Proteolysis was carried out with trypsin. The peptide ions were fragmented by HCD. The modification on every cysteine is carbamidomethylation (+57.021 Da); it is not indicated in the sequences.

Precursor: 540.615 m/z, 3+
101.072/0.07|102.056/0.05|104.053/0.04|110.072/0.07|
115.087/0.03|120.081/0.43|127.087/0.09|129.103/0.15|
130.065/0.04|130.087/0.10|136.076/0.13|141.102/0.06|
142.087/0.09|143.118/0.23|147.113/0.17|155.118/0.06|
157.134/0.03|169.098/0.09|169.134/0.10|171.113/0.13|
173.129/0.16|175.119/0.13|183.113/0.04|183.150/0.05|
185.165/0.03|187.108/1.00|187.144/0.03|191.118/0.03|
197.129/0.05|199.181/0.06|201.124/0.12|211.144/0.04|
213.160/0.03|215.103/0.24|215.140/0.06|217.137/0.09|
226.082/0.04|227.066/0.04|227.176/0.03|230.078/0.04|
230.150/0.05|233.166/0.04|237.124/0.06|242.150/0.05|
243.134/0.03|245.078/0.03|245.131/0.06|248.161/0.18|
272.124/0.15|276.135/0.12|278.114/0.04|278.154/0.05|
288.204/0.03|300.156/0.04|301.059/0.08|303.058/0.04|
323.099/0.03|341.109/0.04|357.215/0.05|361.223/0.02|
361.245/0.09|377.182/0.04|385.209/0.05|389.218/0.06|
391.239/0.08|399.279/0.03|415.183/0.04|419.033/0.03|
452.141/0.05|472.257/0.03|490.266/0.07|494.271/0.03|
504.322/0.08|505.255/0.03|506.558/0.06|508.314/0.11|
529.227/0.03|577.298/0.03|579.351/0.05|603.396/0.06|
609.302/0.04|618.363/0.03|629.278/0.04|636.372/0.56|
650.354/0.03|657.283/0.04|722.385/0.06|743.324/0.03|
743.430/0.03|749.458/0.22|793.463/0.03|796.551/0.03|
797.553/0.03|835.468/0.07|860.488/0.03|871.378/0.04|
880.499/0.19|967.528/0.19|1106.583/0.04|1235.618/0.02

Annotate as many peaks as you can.
147.113 is y1 | 248.161 is y2 | 361.245 is y3 | 508.314 is y4 | 579.351 is y5 | 636.372 is y6 | 749.458 is y7 | 1106.583 is y10 | 1235.618 is y11 | 215.103 is b2 | 272.124 is b3 | 385.209 is b4 | 629.278 is b6 | 743.324 is b7 | 871.378 is b8 | 129.103 is y1-H2O | 130.087 is y1-NH3 | 230.150 is y2-H2O | 618.363 is y6-H2O | 860.488 is y8-NH3 | 187.108 is a2 | 357.215 is a4 | 143.118 is internal GI-CO | 171.113 is internal GI | 187.144 is internal LT-CO | 197.129 is internal LT-H2O | 215.140 is internal LT | 227.066 is internal ED-H2O | 230.078 is internal DN | 242.150 is internal QL | 243.134 is internal IE | 245.078 is internal ED | 276.135 is internal GAF | 300.156 is internal GIE | 389.218 is internal LGAF | 415.183 is internal GIED | 101.072 is Imm-Q | 102.056 is Imm-E | 120.081 is Imm-F

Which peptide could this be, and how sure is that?
DVGIEDNQLGAFLTK, firm, 99%

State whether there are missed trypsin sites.
The peptide contains none.

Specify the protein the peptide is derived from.
Transcription termination factor 3, mitochondrial (MTERF3, Q96E29), residues 197 to 211.

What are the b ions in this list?
b2, b3, b4, b6, b7 and b8.

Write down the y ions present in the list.
y1, y2, y3, y4, y5, y6, y7, y10 and y11.